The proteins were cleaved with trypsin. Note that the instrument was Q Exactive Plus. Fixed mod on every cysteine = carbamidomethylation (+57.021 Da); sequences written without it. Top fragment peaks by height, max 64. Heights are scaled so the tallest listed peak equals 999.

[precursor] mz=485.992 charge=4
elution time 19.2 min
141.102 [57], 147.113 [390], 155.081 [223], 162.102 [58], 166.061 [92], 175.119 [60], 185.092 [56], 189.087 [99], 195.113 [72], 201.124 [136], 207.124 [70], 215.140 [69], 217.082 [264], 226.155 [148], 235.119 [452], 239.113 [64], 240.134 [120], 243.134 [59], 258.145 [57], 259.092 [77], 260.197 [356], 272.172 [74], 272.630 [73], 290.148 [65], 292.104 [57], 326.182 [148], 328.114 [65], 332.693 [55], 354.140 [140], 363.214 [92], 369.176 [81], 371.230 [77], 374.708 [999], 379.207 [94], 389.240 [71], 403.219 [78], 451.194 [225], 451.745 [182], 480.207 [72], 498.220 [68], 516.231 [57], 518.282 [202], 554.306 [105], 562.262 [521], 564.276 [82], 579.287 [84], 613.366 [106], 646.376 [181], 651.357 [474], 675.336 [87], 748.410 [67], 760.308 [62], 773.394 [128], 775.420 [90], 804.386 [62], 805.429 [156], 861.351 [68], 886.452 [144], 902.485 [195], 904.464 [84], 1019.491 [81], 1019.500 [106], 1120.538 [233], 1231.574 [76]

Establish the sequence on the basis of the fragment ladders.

Charge 4+ and m/z 485.992 put the neutral mass of the precursor at 1939.939 Da.

Stepping through the y ions from the C-terminus, beginning from water plus a proton (19.018):
y1 147.113: +128.095 = K
y2 260.197: +113.084 = L/I
y3 389.240: +129.043 = E
y4 518.282: +129.042 = E
y5 646.376: +128.094 = K
y6 775.420: +129.044 = E
y7 904.464: +129.044 = E
y8 1019.491: +115.027 = D
y9 1120.538: +101.047 = T
The gap from the last y ion to the whole peptide (MH+) is 820.41, which corresponds to an unresolved gap

From the N-terminus, the b series, with one proton (1.007) as its origin:
b2 226.155: +225.148 = possibly K + P (order not shown)
b3 363.214: +137.059 = H
b5 579.287: +216.073 = possibly D + T, or E + S (order not shown)

Across the two ladders, b 579.287 to the complement of y 1120.538: 242.13 = possibly E + L/I, or K + N (order not shown)

The steps fix <gap 225.148>H<gap 216.073><gap 242.13>TDEEKEELK, where a mass stands for residues that they leave open. I and L are not distinguished.

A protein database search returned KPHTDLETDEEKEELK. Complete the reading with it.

The gap of 225.148 is KP, calculated 225.148.
The gap of 216.073 is TD, calculated 216.075.
The gap of 242.13 is LE, calculated 242.127.
Whole peptide: calculated 1939.937 Da, measured 1939.939.

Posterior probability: 99%
Assigned peaks: 147.113 (y1); 260.197 (y2); 389.240 (y3); 518.282 (y4); 646.376 (y5); 775.420 (y6); 904.464 (y7); 1019.491 (y8); 1120.538 (y9); 226.155 (b2); 363.214 (b3); 579.287 (b5); 290.148 (b5++); 371.230 (y3-H2O); 379.207 (y6-H2O++); 886.452 (y7-H2O); 1231.574 (y10-H2O); 562.262 (b5-NH3); 804.386 (b7-NH3); 354.140 (int. HTD); 451.194 (int. PHTD); 516.231 (int. EEKE); 564.276 (int. PHTDL)